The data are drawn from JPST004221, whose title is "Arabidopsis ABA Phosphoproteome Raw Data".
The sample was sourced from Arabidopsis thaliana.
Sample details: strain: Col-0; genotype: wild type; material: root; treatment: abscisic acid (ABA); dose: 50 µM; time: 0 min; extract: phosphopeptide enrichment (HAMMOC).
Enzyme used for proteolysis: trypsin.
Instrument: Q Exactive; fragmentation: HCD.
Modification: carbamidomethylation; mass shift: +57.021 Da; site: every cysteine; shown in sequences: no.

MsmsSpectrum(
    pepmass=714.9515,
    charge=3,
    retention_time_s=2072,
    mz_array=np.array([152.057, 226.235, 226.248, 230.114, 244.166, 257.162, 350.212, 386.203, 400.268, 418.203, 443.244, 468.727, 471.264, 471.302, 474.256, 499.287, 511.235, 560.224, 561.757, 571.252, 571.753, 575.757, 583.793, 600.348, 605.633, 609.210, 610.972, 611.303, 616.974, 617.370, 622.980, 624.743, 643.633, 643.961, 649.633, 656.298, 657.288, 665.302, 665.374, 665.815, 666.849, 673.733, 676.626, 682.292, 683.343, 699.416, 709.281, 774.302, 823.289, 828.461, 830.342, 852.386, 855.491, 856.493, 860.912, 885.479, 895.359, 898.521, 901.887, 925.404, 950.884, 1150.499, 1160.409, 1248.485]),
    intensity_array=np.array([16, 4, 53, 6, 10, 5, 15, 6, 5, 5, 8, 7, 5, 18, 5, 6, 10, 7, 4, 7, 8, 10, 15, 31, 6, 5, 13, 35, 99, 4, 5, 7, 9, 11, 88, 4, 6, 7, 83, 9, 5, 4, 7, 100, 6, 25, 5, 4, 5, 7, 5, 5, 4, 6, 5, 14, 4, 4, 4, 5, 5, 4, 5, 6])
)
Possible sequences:
* KQELS[Phospho]DT[Phospho]S[Phospho]EGEVEARPK - 0.95
Chemical formula: C78H134N23O41P3; Monoisotopic mass: 2141.8320 Da; Mass error: +0.3 ppm; Matched intensity: 31%; Measured neutral mass: 2141.833 Da
Labelled peaks: 244.166 (y2) | 257.162 (b2) | 350.212 (y6²⁺) | 386.203 (b3) | 400.268 (y3) | 443.244 (y8²⁺) | 471.302 (y4) | 499.287 (b4) | 600.348 (y5) | 609.210 (b10-H3PO4²⁺) | 673.733 (b11-H3PO4²⁺) | 682.292 (precursor-H3PO4³⁺) | 683.343 (b6-H3PO4) | 699.416 (y6) | 709.281 (precursor-NH3³⁺) | 828.461 (y7) | 830.342 (y14-H3PO4²⁺) | 885.479 (y8)